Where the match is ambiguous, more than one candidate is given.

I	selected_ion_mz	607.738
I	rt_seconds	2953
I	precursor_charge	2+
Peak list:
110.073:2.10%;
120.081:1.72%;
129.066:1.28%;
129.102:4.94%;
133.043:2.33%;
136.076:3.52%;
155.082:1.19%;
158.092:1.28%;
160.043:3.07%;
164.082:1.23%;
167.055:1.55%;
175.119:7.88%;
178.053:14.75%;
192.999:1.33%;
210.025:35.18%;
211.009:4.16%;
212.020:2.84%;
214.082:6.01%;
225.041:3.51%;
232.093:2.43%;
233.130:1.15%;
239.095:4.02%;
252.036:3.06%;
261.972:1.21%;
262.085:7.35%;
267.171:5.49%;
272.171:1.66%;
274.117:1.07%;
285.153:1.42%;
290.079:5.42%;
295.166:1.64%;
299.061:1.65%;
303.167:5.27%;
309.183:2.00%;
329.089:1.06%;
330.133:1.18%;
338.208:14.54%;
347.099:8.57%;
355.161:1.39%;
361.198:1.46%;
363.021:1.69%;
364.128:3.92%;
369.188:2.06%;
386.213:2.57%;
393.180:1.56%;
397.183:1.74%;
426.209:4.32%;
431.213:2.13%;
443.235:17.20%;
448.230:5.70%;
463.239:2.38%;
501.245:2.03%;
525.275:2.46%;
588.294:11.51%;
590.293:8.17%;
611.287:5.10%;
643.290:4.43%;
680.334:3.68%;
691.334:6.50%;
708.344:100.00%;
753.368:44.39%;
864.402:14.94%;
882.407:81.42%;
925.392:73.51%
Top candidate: C(cam)EGC(cam)PYSWR
Estimated confidence: high
Other candidates: none found
PTMs: carbamidomethylation on C1 and carbamidomethylation on C4; Chemical formula: C51H71N15O16S2; Explained intensity: 39%; Bonds covered: 7 of 8; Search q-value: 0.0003; Source protein: Flagellar associated protein (CHLRE_02g077800v5, A0A2K3E0C1); Position in protein: 654-662; Species: Chlamydomonas reinhardtii; Precursor neutral mass: 1213.461 Da
Labelled peaks: 133.043 (a1); 136.076 (immonium Y); 158.092 (y1-NH3); 175.119 (y1); 262.085 (a2); 290.079 (b2); 329.089 (b3-H2O); 347.099 (b3); 361.198 (y2); 448.230 (y3); 611.287 (y4); 708.344 (y5); 925.392 (y7)
Probable co-eluting peptide: SSGVEFYGPNR/2 at m/z 606.79, with 232.093 (b3); 386.213 (y3); 443.235 (y4); 753.368 (y6); 882.407 (y7)

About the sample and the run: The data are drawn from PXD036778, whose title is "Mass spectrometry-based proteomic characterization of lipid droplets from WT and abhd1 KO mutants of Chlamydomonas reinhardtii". The sample analysed here came from Chlamydomonas reinhardtii. Experimental condition: material: isolated lipid droplets; treatment: nitrogen starvation; genotype: abhd1-1 knockout. Digestion of the proteins employed trypsin. Instrument | Q Exactive HF.